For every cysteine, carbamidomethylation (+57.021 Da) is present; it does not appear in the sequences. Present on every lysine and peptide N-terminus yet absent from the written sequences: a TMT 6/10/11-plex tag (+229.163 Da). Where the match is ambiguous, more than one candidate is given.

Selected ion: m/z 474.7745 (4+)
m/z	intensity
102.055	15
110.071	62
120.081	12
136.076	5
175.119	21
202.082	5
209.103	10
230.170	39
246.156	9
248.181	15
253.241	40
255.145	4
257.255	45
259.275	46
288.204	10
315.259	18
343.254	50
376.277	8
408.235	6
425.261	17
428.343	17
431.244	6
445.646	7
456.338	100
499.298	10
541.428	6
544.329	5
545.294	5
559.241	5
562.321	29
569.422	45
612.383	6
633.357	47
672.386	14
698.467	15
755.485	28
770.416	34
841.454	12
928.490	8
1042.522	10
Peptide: LLLEGVNSAHAHHLR - 99%
Theoretical neutral mass: 1895.0693 Da | Error: -0.2 ppm | Matched intensity: 72% | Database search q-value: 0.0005 | Protein: Endophilin-B (MGAL_10B062503, A0A8B6EM84) | Residues: 149-163 | Taxon: Mytilus galloprovincialis | Neutral mass: 1895.069 Da
Peak labels:
* 175.119 = y(1)+
* 288.204 = y(2)+
* 425.261 = y(3)+
* 562.321 = y(4)+
* 633.357 = y(5)+
* 770.416 = y(6)+
* 841.454 = y(7)+
* 928.490 = y(8)+
* 1042.522 = y(9)+
* 343.254 = b(1)+
* 456.338 = b(2)+
* 569.422 = b(3)+
* 698.467 = b(4)+
* 755.485 = b(5)+
* 408.235 = y(3)-NH3+
* 545.294 = y(4)-NH3+
* 315.259 = a(1)+
* 428.343 = a(2)+
* 541.428 = a(3)+
* 202.082 = int(NS)
* 209.103 = int(AH)
* 102.055 = immonium E
* 110.071 = immonium H
* 230.170 = cleaved tag

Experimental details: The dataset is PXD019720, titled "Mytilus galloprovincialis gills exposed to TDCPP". The origin of the sample is Mytilus galloprovincialis. The sample: run type: fraction series; material: gills; mixed conditions: control, solvent control (acetone) and TDCPP 10 µg/L at 7 and 28 days; extract: high pH reversed-phase peptide fraction; fraction: fraction 8. Enzymatic digestion was performed using trypsin. Data acquired on LTQ Orbitrap Elite.